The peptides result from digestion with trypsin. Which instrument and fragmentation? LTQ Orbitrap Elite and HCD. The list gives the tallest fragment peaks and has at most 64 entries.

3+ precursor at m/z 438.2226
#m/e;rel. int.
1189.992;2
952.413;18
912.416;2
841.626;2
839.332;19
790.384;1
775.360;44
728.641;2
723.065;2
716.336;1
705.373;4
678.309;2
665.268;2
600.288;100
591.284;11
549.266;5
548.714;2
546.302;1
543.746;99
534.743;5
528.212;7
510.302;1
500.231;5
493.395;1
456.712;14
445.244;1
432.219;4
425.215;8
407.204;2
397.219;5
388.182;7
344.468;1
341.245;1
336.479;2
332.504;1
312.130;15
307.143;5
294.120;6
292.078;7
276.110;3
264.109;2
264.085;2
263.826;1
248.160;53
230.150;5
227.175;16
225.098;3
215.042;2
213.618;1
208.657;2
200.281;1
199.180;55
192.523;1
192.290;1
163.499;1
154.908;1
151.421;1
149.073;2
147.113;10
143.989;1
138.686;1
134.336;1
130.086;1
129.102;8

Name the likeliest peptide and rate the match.
ILSSHPEWDTK
Estimated confidence: 0.99

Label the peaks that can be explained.
y10^2+ (600.288), y9^2+ (543.746), a2 (199.180), y2 (248.160), y6 (775.360), b2 (227.175), int SSH (312.130), y7^2+ (456.712), y10-18^2+ (591.284), y1 (147.113), int LSSH (425.215), y1-18 (129.102), int PEWD (528.212), y6^2+ (388.182), int SSH-18 (294.120), y2-18 (230.150), y8^2+ (500.231), y4 (549.266), y9-18^2+ (534.743), precursor-18^3+ (432.219), int SH (225.098), y7 (912.416), y5 (678.309), y1-17 (130.086)

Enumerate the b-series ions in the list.
b2.

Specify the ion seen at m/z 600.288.
m/z 600.288 is assigned as y10^2+, that is, the last 10 residues (LSSHPEWDTK), charge 2+.

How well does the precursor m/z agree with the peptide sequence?
The calculated m/z is 438.2226, so the error is 0.0 ppm.

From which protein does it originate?
Pre-mRNA-splicing factor spp42 (spp42, O14187), residues 2227 to 2237.